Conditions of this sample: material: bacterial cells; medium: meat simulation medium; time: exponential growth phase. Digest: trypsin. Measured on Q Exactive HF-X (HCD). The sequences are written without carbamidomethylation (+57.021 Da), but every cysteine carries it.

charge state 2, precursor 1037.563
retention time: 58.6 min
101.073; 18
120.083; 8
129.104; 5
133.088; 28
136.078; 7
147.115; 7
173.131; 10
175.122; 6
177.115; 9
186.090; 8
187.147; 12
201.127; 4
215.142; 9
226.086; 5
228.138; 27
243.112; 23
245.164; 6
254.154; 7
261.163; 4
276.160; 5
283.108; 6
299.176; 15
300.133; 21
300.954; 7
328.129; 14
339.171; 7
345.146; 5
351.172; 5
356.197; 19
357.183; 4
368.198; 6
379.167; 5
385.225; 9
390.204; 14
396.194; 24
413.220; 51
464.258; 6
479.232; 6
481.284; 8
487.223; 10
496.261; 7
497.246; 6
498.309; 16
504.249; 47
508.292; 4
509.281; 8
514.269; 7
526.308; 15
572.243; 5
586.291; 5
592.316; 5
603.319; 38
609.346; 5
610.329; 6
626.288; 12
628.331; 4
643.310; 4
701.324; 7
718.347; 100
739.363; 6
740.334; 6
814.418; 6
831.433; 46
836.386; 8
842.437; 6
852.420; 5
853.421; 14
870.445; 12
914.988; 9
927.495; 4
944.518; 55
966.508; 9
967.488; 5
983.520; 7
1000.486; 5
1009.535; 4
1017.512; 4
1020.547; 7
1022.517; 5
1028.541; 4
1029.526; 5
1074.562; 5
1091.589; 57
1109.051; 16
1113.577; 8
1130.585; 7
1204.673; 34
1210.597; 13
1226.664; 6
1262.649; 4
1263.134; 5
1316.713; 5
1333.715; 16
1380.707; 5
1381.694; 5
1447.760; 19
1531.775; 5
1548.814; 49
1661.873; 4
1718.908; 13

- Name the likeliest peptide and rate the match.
  INQGITNELFLIDVNNEK
Probability: 99%

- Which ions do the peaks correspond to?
  101.073 Q immonium | 120.083 F immonium | 129.104 y(1)-H2O | 147.115 y(1) | 186.090 internal QG | 187.147 internal IT-CO | 215.142 internal IT | 228.138 b(2) | 243.112 internal NQ | 261.163 internal LF | 276.160 y(2) | 299.176 internal QGI | 300.133 internal NQG | 339.171 b(3)-NH3 | 345.146 internal TNE | 356.197 b(3) | 357.183 internal NEL | 385.225 a(4) | 390.204 y(3) | 396.194 b(4)-NH3 | 413.220 b(4) | 487.223 y(4)-NH3 | 498.309 a(5) | 504.249 y(4) | 508.292 b(5)-H2O | 509.281 b(5)-NH3 | 526.308 b(5) | 586.291 y(5)-NH3 | 603.319 y(5) | 609.346 b(6)-H2O | 610.329 b(6)-NH3 | 701.324 y(6)-NH3 | 718.347 y(6) | 831.433 y(7) | 853.421 b(8)-NH3 | 870.445 b(8) | 914.988 y(16)-H2O++ | 927.495 y(8)-NH3 | 944.518 y(8) | 966.508 b(9)-NH3 | 983.520 b(9) | 1074.562 y(9)-NH3 | 1091.589 y(9) | 1113.577 b(10)-NH3 | 1204.673 y(10) | 1226.664 b(11)-NH3 | 1333.715 y(11) | 1447.760 y(12) | 1531.775 y(13)-NH3 | 1548.814 y(13) | 1718.908 y(15)

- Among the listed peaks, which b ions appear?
  b2, b3, b4, b5, b8 and b9.

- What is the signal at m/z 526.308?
  m/z 526.308 is labelled b(5), which refers to the first 5 residues (INQGI), charge 1+.

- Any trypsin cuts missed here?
  Zero missed sites.